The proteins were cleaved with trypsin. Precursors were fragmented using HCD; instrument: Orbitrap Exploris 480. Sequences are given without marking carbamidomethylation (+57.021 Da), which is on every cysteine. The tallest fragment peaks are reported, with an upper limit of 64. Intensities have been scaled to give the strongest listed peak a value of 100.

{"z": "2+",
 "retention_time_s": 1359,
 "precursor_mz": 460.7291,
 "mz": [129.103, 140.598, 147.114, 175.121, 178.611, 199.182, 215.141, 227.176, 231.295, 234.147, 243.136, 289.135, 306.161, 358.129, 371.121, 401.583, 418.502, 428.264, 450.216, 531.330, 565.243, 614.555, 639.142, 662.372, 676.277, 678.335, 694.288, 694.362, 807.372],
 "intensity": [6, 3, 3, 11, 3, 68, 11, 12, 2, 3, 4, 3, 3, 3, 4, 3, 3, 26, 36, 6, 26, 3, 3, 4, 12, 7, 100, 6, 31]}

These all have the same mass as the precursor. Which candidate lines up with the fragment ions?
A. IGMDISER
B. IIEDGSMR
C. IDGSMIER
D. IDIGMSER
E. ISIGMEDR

Option B.

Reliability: 99%
Fragment annotation: y1 = 175.121, y2 = 306.161, y4 = 450.216, y5 = 565.243, y6 = 694.288, y7 = 807.372, b2 = 227.176, y2-NH3 = 289.135, y6-H2O = 676.277, a2 = 199.182, IE-CO internal = 215.141, IE internal = 243.136